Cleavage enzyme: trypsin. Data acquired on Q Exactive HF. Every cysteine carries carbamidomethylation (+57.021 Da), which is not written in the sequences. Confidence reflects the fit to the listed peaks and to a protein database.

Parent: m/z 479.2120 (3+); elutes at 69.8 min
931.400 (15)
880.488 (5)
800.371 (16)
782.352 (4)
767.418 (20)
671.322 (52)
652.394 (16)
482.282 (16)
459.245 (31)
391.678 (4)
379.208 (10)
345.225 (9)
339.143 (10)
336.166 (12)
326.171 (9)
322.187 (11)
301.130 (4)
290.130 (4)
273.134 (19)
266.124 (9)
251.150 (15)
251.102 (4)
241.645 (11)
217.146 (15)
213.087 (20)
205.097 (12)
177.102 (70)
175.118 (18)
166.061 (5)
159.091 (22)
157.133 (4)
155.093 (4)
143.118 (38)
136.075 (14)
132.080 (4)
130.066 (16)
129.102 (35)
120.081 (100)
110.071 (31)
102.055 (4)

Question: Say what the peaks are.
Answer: 175.118 [y1], 322.187 [y2], 459.245 [y3], 671.322 [y5], 336.166 [y5^2+], 800.371 [y6], 931.400 [y7], 205.097 [b2], 782.352 [y6-H2O], 391.678 [y6-H2O^2+], 301.130 [b3-H2O], 177.102 [a2], 213.087 [internal PD], 102.055 [immonium E], 110.071 [immonium H], 120.081 [immonium F], 159.091 [immonium W]

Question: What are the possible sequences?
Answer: GFNWMEPDHFR (0.99)

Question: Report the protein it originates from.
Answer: alanine transaminase (IGS65_009315, A0AAX1K5F5), residues 368 to 378.

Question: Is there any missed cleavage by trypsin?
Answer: There are none.

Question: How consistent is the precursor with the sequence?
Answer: Calc. m/z 479.2119, error +0.2 ppm.